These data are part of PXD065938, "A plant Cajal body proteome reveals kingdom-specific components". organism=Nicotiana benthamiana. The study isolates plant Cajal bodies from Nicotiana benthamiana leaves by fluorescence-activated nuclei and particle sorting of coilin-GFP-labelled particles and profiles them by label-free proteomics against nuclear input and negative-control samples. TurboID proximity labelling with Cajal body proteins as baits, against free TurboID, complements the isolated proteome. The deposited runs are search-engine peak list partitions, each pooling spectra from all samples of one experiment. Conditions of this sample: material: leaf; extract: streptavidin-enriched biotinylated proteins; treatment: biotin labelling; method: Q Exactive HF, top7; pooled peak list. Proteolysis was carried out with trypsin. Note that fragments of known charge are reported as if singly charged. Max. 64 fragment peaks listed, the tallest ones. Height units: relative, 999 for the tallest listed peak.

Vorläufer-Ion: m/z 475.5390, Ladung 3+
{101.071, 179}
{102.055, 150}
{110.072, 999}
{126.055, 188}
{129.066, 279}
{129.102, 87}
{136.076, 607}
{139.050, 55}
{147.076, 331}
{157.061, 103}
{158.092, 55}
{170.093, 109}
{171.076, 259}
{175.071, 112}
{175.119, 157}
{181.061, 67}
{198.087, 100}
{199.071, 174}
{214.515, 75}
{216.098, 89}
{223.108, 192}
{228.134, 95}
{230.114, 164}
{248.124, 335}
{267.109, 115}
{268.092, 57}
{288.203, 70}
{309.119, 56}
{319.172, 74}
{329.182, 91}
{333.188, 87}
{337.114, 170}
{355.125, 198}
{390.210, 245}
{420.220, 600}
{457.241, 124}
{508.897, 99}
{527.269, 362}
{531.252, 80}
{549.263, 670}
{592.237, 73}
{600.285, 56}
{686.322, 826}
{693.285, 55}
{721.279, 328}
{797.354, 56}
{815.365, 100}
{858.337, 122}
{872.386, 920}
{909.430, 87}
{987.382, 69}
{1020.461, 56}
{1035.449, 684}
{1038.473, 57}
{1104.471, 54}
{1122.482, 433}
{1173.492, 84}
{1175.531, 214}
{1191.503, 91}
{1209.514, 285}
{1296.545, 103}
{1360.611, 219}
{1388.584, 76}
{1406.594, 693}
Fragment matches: 175.119 [y1] | 333.188 [y3] | 420.220 [y4] | 549.263 [y5] | 686.322 [y6] | 815.365 [y7] | 872.386 [y8] | 1035.449 [y9] | 1122.482 [y10] | 1209.514 [y11] | 1296.545 [y12] | 216.098 [b2] | 158.092 [y1-17] | 531.252 [y5-18] | 797.354 [y7-18] | 1104.471 [y10-18] | 1191.503 [y11-18] | 198.087 [b2-18] | 199.071 [b2-17] | 592.237 [b6-18] | 721.279 [b7-18] | 858.337 [b8-18] | 987.382 [b9-18] | 101.071 [a1] | 147.076 [int. SS-28] | 157.061 [int. SS-18] | 175.071 [int. SS] | 267.109 [int. Q[Deamidated]H] | 102.055 [immonium E] | 110.072 [immonium H] | 136.076 [immonium Y]
Assignment: QSSSYGQ[Deamidated]HESASR (near certain, 99%)
Elemental formula: C56H85N19O25
Theoretical neutral mass: 1423.5964 Da
Error: -0.9 ppm
Bonds covered: 11 of 12
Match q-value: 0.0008
Protein: Hornerin (HRNR, Q86YZ3)
Location: 396-408
Neutral mass: 1423.595 Da
Order not fixed by the main ion series: A11-S12